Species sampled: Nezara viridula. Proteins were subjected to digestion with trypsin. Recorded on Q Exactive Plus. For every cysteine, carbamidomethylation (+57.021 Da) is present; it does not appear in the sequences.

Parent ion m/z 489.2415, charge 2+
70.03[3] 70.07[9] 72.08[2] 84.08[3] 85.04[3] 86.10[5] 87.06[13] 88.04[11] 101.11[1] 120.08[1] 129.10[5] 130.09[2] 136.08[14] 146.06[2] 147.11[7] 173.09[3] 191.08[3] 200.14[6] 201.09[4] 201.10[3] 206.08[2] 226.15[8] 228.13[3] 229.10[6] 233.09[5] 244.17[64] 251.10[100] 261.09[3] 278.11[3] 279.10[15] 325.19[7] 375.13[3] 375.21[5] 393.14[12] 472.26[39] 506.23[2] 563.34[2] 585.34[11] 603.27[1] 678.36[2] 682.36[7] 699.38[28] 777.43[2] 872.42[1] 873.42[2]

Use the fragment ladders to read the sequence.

The neutral mass calculated from the precursor m/z 489.2415 and charge 2+ is 976.468 Da.

y ladder, starting at 19.018 for water plus a proton, read from the C-terminus:
y1 147.11: +128.09 = K
y2 244.17: +97.06 = P
y3 375.21: +131.04 = M
y4 472.26: +97.05 = P
y5 585.34: +113.08 = L/I
y6 699.38: +114.04 = N
Delta (MH+ - last y): 278.10 = maybe D + Y, or F + M, or M + M(+15.99); order not shown

b ladder, starting at 1.007 for a proton, read from the N-terminus:
b2 279.10: +278.09 = maybe D + Y, or F + M, or M + M(+15.99); order not shown
b3 393.14: +114.04 = N
b4 506.23: +113.09 = L/I
b5 603.27: +97.04 = P
Gap between the last b ion and the whole peptide (MH+, less water): 356.20 = a gap that this step does not resolve

Partial sequence: [278.09 Da]NLPMPK. Leu and Ile weigh the same, so both are written L.

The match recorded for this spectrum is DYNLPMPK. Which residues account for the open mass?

DY accounts for the 278.09 gap (calc. 278.090).
The peptide's calculated mass is 976.469 Da.

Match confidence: confident
Peak annotations:
P immonium 70.07
K-NH3 immonium 84.08
L/I immonium 86.10
N immonium 87.06
a1 88.04
K immonium 101.11
y1-H2O 129.10
y1-NH3 130.09
Y immonium 136.08
y1 147.11
internal NL-CO 200.14
internal PM-CO 201.10
y2-H2O 226.15
internal NL 228.13
internal PM 229.10
y2 244.17
a2 251.10
b2-H2O 261.09
internal YN 278.11
b2 279.10
internal NLP 325.19
b3-H2O 375.13
y3 375.21
b3 393.14
y4 472.26
b4 506.23
y5 585.34
b5 603.27
y6-NH3 682.36
y6 699.38